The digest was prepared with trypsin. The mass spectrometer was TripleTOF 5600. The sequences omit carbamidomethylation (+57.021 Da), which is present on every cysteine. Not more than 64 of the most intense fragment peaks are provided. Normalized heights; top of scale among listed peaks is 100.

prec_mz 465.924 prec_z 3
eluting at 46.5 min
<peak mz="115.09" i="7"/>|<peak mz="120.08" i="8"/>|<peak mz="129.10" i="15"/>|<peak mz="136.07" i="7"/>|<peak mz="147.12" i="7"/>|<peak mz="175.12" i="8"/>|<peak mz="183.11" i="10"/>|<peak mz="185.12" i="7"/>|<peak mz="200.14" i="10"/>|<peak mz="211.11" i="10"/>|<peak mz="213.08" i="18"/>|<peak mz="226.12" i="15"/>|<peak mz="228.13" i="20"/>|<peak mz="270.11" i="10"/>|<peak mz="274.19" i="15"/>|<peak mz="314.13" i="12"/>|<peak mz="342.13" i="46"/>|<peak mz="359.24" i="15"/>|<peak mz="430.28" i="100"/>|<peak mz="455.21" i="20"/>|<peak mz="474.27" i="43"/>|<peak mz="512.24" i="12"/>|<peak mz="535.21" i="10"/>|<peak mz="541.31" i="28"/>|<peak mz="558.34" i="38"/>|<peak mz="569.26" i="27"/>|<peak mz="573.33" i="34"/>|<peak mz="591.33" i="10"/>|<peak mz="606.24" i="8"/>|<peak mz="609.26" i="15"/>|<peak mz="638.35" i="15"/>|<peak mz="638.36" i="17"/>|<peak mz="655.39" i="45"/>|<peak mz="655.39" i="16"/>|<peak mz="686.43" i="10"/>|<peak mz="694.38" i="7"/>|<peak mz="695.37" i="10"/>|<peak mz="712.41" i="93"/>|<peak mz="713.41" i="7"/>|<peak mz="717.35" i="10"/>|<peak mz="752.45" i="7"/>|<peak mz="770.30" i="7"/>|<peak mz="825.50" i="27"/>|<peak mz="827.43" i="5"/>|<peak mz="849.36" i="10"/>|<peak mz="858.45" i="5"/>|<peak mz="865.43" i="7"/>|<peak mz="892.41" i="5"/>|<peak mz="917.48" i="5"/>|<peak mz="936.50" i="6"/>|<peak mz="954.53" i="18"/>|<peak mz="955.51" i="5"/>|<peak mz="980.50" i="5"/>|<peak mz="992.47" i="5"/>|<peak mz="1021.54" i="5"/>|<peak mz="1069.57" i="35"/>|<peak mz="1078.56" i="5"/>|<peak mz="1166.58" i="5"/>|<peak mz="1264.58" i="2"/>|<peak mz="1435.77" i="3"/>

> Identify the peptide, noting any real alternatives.
INVDEIGPQALAR (99%)

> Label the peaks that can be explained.
175.12 is y1; 200.14 is a2; 211.11 is b2-NH3; 226.12 is internal PQ; 228.13 is b2; 359.24 is y3; 430.28 is y4; 541.31 is y5-NH3; 558.34 is y5; 638.36 is y6-NH3; 655.39 is y6; 695.37 is y7-NH3; 712.41 is y7; 825.50 is y8; 954.53 is y9; 1069.57 is y10